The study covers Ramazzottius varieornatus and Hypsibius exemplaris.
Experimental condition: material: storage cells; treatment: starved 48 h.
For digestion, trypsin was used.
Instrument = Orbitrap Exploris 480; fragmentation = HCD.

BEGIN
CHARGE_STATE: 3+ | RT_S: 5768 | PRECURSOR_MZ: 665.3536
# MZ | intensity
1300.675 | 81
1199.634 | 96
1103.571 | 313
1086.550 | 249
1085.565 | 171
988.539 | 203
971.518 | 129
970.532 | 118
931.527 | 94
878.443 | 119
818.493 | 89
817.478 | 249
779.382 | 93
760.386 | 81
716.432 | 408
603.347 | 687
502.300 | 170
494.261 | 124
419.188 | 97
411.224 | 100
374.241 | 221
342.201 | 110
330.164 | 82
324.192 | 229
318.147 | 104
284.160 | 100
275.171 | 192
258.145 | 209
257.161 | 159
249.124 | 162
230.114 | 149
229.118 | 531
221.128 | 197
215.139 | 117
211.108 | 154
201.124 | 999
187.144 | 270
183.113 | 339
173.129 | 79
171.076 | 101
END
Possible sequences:
1. EVLSTFTLDGNTLTQVQK [confident, 99%]
Calculated monoisotopic mass: 1993.0368 Da
Share of listed intensity explained: 85%
Bonds covered: 11 of 17
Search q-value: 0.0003
Organism: Ramazzottius varieornatus
Measured neutral mass: 1993.039 Da
Ions assigned:
187.144  TL-CO internal
201.124  a2
211.108  b2-H2O
215.139  TL internal
221.128  TF-CO internal
229.118  b2
230.114  TQ internal
249.124  TF internal
257.161  y2-H2O
258.145  y2-NH3
275.171  y2
324.192  b3-H2O
330.164  TLD internal
342.201  b3
374.241  y3
411.224  b4-H2O
502.300  y4
603.347  y5
716.432  y6
760.386  b7-H2O
817.478  y7
931.527  y8
970.532  y9-H2O
971.518  y9-NH3
988.539  y9
1085.565  y10-H2O
1086.550  y10-NH3
1103.571  y10
1199.634  y11-NH3
1300.675  y12-NH3